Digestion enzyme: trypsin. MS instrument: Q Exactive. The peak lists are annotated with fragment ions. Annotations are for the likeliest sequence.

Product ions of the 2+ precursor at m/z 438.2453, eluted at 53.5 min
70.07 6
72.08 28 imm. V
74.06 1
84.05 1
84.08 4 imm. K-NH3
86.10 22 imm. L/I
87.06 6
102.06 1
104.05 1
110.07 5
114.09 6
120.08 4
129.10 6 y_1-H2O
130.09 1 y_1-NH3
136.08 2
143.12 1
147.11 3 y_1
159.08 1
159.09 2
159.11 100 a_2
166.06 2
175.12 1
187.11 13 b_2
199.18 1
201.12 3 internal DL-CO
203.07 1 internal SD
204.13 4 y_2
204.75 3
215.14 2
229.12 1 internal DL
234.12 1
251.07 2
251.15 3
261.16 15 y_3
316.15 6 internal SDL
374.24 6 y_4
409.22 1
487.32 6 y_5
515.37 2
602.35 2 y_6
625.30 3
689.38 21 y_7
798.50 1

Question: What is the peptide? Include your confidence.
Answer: SVSDLLGGK (confidence 0.99)

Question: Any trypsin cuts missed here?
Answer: None.

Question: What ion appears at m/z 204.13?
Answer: m/z 204.13, ion y_2, the last 2 residues (GK), charge 1+.

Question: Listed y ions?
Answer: y1, y2, y3, y4, y5, y6 and y7.

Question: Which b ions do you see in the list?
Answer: b2.